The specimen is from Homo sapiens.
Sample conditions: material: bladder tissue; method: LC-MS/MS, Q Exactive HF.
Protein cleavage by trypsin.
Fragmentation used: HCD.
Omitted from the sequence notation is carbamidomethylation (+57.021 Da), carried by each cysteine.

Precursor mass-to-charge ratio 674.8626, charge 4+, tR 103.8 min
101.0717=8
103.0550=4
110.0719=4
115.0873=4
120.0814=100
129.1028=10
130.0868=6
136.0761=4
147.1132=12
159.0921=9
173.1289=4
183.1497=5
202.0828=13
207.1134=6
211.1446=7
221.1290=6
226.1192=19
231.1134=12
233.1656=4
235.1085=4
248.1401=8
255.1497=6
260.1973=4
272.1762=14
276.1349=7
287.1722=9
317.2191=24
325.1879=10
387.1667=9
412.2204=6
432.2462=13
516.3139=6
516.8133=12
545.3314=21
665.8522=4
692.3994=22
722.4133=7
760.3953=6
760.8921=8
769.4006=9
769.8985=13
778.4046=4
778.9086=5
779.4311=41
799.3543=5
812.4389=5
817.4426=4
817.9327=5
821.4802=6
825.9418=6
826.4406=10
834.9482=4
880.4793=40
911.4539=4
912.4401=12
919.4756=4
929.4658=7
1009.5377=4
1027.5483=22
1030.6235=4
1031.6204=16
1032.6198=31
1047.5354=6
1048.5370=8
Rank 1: QFQFGHALKPQVSSIFTSFLDGLK via the M+1 peak, probability 0.90
Modified residues: none | Calculated mass: 2694.4170 Da | From protein: Alkyldihydroxyacetonephosphate synthase, peroxisomal (AGPS, O00116) | Measured neutral mass: 2695.421 Da (M+1 peak) | Order taken from the database: Q1-F2, Q3-L8, K9-S14
Peak labels:
- a1, 101.0717
- Imm-H, 110.0719
- Imm-F, 120.0814
- y1-H2O, 129.1028
- y1-NH3, 130.0868
- y1, 147.1132
- internal SF-CO, 207.1134
- internal PQ, 226.1192
- internal SF, 235.1085
- a2, 248.1401
- y2, 260.1973
- b2, 276.1349
- y3, 317.2191
- internal PQV, 325.1879
- b3-NH3, 387.1667
- internal PQVS, 412.2204
- y4, 432.2462
- y5, 545.3314
- y6, 692.3994
- b14-H2O²⁺, 769.4006
- b14-NH3²⁺, 769.8985
- b14²⁺, 778.4046
- b14²⁺ iso1, 778.9086
- y7, 779.4311
- b7-NH3, 799.3543
- b15-H2O²⁺, 825.9418
- b15-NH3²⁺, 826.4406
- b15²⁺, 834.9482
- y8, 880.4793
- b8-H2O, 911.4539
- b8-NH3, 912.4401
- b8, 929.4658
- y9-H2O, 1009.5377
- y9, 1027.5483